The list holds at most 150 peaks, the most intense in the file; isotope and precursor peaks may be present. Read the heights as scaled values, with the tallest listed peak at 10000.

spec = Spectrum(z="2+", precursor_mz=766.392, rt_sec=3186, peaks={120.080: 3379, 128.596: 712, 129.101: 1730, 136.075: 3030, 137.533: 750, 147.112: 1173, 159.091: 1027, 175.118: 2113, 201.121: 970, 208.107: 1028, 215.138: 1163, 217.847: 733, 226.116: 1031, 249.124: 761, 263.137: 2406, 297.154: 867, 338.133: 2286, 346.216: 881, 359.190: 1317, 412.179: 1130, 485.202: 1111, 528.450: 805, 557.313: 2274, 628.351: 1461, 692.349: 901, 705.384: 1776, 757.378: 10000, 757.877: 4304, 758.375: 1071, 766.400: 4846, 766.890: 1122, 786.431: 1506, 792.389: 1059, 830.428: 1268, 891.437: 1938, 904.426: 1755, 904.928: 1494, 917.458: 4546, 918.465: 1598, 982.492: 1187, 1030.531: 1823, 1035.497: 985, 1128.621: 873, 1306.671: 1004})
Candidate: QPEFLSAMAPWVR, probability 99%
Elemental formula: C71H106N18O18S
Calculated monoisotopic mass: 1530.7653 Da
Explained intensity: 56%
Backbone bonds with an ion: 7 of 12
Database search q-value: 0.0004
Peak labels:
parent-H2O^2	757.38
y8	917.46
parent-H2O^2+i	757.88
imm(F)	120.08
b3-NH3	338.13
y4	557.31
y1	175.12
y9	1030.53
b8	904.43
y8+i	918.47
y5	628.35
y7	830.43
b4-NH3	485.20
parent-H2O^2+2i	758.38
b2	226.12
b2-H2O	208.11
imm(W)	159.09
y11	1306.67
internal LS	201.12

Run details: Digestion was done with trypsin. MS2 spectra: HCD, acquired on Orbitrap Exploris 480.